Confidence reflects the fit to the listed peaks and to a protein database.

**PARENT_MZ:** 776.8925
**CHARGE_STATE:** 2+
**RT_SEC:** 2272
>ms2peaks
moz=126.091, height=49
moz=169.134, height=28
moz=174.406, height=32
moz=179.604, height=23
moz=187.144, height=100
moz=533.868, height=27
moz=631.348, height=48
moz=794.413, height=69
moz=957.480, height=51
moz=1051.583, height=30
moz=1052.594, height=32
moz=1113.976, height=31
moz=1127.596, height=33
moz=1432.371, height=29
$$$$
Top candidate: VPNDK(+42.01)YYGAQTVR [probable]
Mods: acetylation on K5
Molecular formula: C69H105N19O22
Monoisotopic mass: 1551.7682 Da
Precursor mass error: +1.5 ppm
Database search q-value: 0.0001
Organism: Homo sapiens
Neutral mass: 1551.770 Da
Stretches of unproven order: V1-D4, G8-R13
Marked peaks:
631.348 → y6
794.413 → y7
957.480 → y8
1127.596 → y9
169.134 → a2
126.091 → Imm-K(ac)-NH3

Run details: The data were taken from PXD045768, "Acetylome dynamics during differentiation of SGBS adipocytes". The sample was prepared from Homo sapiens. The digesting enzyme was trypsin. The peptides were measured on Q Exactive HF.